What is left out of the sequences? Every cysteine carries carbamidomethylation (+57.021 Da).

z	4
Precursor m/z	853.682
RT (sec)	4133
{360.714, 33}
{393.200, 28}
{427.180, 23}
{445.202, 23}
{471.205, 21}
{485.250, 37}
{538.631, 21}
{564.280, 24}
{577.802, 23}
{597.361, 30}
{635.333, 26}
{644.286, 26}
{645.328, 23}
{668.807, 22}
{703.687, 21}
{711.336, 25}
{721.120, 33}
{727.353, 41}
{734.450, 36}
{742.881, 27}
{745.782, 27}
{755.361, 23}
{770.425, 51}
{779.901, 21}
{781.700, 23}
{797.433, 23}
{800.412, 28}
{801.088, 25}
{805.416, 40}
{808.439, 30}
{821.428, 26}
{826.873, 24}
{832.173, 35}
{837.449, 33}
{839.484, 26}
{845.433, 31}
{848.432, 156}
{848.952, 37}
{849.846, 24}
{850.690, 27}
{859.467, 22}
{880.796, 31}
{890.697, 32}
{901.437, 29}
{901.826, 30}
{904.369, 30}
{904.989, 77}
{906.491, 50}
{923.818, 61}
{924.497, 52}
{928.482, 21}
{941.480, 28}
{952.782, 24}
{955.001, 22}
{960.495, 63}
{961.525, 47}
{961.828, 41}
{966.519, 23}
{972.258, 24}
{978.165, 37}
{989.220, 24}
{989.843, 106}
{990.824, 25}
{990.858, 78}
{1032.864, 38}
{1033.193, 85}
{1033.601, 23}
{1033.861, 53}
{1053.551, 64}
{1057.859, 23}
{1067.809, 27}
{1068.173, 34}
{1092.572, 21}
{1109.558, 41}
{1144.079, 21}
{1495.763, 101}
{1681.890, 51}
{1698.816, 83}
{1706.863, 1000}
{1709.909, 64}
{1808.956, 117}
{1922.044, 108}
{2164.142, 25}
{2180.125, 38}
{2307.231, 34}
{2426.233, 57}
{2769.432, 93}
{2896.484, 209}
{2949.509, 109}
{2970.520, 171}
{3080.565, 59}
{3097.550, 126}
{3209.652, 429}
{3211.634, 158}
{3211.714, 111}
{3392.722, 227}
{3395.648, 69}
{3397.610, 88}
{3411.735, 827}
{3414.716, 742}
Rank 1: SDLEAQMESLKEELLSLKQNHEQEVNTLR
Match probability: 90%
Calculated mass: 3410.6988 Da; Bonds covered: 13 of 28; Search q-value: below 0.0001; Observed mass: 3410.699 Da; Residues whose order the peaks leave open: S1-D2, M7-E8, S9-K11, S16-L17, K18-N20, H21-E22, Q23-R29
Fragment matches: 427.180 b4-H2O | 644.286 b6 | 848.432 y14^2 | 859.467 y7 | 904.369 b8 | 904.989 y15^2 | 961.525 y16^2 | 989.843 y25^3 | 1032.864 y26^3 | 1033.193 y26^3 isotope | 1144.079 b20^2 | 1495.763 y12 | 1698.816 b15-H2O | 1808.956 y15 | 1922.044 y16 | 2180.125 y18 | 2896.484 y24 | 2949.509 y25-H2O | 3209.652 y27

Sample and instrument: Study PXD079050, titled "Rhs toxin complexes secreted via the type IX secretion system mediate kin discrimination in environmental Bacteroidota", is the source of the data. Biological source: Chryseobacterium nematophagum. Digestion enzyme: trypsin. Recorded on timsTOF HT.